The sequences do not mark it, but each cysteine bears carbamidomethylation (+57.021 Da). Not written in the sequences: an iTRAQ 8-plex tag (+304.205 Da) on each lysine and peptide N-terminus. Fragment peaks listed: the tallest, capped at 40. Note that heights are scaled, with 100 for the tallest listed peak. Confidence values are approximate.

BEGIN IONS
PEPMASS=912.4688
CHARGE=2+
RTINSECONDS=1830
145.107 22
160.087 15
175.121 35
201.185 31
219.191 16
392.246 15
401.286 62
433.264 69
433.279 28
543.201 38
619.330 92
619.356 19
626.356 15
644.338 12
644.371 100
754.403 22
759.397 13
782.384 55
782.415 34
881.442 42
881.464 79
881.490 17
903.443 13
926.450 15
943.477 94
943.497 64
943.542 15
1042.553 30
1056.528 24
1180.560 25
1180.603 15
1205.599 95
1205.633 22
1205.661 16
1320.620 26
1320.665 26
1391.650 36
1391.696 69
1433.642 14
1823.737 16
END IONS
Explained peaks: y_1+ (175.121), y_3+ (401.286), y_5+ (644.371), y_6+ (759.397), y_8+ (943.477), y_9+ (1042.553), y_10+ (1205.599), y_11+ (1320.665), y_12+ (1391.696), b_1+ (433.264), b_3+ (619.330), b_4+ (782.384), b_5+ (881.464), b_8+ (1180.560), y_5-H2O+ (626.356), y_8-NH3+ (926.450), a_4+ (754.403), int PSDQD (543.201)
Proposed sequence: QADYVPSDQDLLR [99%]
Calculated mass: 1822.9368 Da
Bond coverage: 9 of 12
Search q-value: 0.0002
Neutral mass: 1822.923 Da

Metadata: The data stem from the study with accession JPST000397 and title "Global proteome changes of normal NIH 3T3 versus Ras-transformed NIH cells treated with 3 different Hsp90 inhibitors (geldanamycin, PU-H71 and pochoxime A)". Species: Mus musculus. Conditions of this sample: material: cultured fibroblast cells; time: 24 h treatment; medium: DMEM with 10% fetal bovine serum; mixed in run: normal NIH-3T3 and Ras-transformed NIH-3T3 cells treated with vehicle (DMSO), geldanamycin, PU-H71 or pochoxime A. The proteins were cleaved with trypsin. The instrument was TripleTOF 5600.